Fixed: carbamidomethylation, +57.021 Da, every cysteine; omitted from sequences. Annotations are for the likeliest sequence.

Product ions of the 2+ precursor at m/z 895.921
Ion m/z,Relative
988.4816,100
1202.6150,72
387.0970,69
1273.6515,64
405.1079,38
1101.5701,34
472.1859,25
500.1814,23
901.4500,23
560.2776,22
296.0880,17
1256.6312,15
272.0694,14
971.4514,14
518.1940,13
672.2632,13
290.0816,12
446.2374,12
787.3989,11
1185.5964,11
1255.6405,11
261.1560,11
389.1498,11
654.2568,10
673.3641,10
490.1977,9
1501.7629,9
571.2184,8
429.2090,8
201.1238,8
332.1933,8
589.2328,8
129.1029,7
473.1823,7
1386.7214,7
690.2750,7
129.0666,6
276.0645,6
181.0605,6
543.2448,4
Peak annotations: 988.4816 is y9 | 1202.6150 is y11 | 387.0970 is b3-H2O | 1273.6515 is y12 | 405.1079 is b3 | 1101.5701 is y10 | 500.1814 is b4-H2O | 901.4500 is y8 | 560.2776 is y5 | 1256.6312 is y12-NH3 | 272.0694 is b2-H2O | 971.4514 is y9-NH3 | 518.1940 is b4 | 672.2632 is b6-H2O | 290.0816 is b2 | 446.2374 is y4 | 787.3989 is y7 | 1185.5964 is y11-NH3 | 1255.6405 is y12-H2O | 261.1560 is y2 | 389.1498 is int(CDI) | 673.3641 is y6 | 490.1977 is a4 | 1501.7629 is y14 | 571.2184 is b5-H2O | 429.2090 is y4-NH3 | 201.1238 is int(LS) | 332.1933 is y3 | 589.2328 is b5 | 129.1029 is y1-H2O | 690.2750 is b6 | 276.0645 is int(CD)
ID: ECDIATLSNNLNNANK - confident
Formula: C71H119N23O29S
Calculated mass: 1789.8265 Da
Protein: E3 ubiquitin-protein ligase Topors (TOPORS, Q9NS56)
Location: 965-980
Protein's organism: Homo sapiens
Observed mass: 1789.827 Da

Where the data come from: Biological source: Homo sapiens. Proteolysis: trypsin. Fragmentation was done with HCD.